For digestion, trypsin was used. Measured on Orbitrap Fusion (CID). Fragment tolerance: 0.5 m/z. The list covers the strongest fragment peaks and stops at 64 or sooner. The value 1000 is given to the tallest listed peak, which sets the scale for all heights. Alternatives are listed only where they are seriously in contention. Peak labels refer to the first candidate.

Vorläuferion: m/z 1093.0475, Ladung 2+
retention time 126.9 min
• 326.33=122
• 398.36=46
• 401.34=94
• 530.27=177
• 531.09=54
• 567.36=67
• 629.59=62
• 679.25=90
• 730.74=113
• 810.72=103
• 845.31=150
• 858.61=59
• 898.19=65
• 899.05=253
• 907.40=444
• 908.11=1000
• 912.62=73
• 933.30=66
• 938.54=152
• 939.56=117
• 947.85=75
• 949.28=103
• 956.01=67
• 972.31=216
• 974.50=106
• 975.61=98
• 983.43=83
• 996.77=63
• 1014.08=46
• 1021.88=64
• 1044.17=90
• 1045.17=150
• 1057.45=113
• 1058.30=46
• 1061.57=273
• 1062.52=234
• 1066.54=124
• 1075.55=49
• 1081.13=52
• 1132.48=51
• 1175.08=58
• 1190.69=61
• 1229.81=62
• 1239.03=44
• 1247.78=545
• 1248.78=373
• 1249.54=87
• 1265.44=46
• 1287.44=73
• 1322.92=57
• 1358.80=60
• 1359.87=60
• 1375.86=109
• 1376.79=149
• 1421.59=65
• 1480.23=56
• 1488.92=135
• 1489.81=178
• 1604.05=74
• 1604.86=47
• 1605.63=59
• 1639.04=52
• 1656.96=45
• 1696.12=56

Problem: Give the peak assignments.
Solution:
- 401.34: y3 +IIR
- 530.27: y4 +E
- 629.59: y5 +V
- 730.74: y6 +T
- 845.31: y7 +D
- 974.50: y8 +E
- 1061.57: y9 +S
- 1190.69: y10 +E
- 1247.78: y11 +G
- 1375.86: y12 +Q
- 1488.92: y13 +L
- 1604.05: y14 +D
- 907.40: y16 2+ +PL
- 972.31: y17 2+ +E
- 810.72: b7
- 938.54: b8 +Q
- 1229.81: y11-H2O
- 1358.80: y12-NH3
- 1639.04: b15-NH3
- 531.09: y4 isotope
- 939.56: b8 isotope
- 1062.52: y9 isotope
- 1248.78: y11 isotope
- 1359.87: y12-NH3 isotope
- 1604.86: y14 isotope

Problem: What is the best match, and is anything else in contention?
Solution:
1. ELEPLDLQGESEDTVEIIR (confidence 99%)